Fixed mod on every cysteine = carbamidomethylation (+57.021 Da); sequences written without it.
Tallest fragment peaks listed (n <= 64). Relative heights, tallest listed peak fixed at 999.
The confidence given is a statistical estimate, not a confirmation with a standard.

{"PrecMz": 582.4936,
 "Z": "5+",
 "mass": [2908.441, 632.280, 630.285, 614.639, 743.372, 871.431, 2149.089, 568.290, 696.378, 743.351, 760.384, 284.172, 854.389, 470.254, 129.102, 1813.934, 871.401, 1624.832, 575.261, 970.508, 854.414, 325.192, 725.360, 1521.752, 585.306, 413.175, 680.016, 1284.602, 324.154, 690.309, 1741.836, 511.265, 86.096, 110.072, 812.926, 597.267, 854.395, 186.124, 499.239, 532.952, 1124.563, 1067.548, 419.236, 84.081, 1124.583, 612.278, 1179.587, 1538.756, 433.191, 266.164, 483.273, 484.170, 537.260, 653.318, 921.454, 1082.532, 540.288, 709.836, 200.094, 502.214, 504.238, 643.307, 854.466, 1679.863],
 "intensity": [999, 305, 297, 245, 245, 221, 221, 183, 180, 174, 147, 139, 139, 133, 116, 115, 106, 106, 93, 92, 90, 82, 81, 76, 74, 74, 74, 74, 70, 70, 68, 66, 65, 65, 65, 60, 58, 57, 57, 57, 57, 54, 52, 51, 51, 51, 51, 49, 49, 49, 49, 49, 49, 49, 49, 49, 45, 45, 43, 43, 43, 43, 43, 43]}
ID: RM[+15.9949]EAAGKPTDKPNLVCGPVQICWHK
Probability: 99%
Other contenders: n/a
Elemental formula: C125H202N38O36S3
Monoisotopic mass: 2907.4306 Da
Precursor error: +0.3 ppm
Intensity explained: 72%
Bonds covered: 15 of 24
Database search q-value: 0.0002
Peaks accounted for:
84.081: imm. K-NH3
86.096: imm. L/I
110.072: imm. H
129.102: y1-H2O
186.124: GK internal
266.164: y2-H2O
284.172: y2
433.191: b3
470.254: y3
511.265: b5-CH4SO
537.260: b10++
568.290: b6-CH4SO
575.261: b5
614.639: b17+++
630.285: y4
632.280: b6
680.016: b19+++
696.378: b7-CH4SO
743.351: b7-NH3
743.372: y5
760.384: b7
812.926: b15++
854.395: y6-NH3
854.414: y14++
871.431: y6
921.454: b17++
970.508: y7
1067.548: y8
1124.563: y9
1284.602: y10
1624.832: b15
2149.089: y18
2908.441: prec

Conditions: The sample was prepared from Escherichia coli. Conditions of this sample: extract: phosphopeptide enrichment. Protease for the digest: trypsin. Instrument of acquisition: TripleTOF 5600.